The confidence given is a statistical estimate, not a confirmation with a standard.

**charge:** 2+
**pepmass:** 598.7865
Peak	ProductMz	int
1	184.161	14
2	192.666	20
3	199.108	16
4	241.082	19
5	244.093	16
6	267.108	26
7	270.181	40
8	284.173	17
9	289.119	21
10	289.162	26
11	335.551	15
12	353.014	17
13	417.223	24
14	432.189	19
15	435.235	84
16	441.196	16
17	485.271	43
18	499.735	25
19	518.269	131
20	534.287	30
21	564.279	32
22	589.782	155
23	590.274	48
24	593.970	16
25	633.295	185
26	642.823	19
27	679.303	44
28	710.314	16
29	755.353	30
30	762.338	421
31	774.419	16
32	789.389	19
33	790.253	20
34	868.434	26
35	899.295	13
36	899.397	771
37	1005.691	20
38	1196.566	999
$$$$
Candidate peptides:
1) [Formyl]-LGVHEDTQNR: strong
Chemical formula: C48H77N17O19; Explained intensity: 88%; Cleavages seen: 7 of 9
Explained peaks: y2 289.162, y3 417.223, y4 518.269, y5 633.295, y6 762.338, y7 899.397, y8(2+) 499.735, b2 199.108, b4 435.235, b5 564.279, b6 679.303, y7-H2O(2+) 441.196, a3 270.181, precursor-H2O(2+) 589.782, precursor-NH3(2+) 590.274, precursor 1196.566, internal-HE 267.108

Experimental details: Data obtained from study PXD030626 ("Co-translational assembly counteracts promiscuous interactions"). Species sampled: Saccharomyces cerevisiae. The sample: material: affinity pull-down eluate. Proteolysis: trypsin. Acquisition was done on Orbitrap Fusion Lumos. Fragment m/z values are singly charged equivalents where a charge could be assigned, and as recorded otherwise.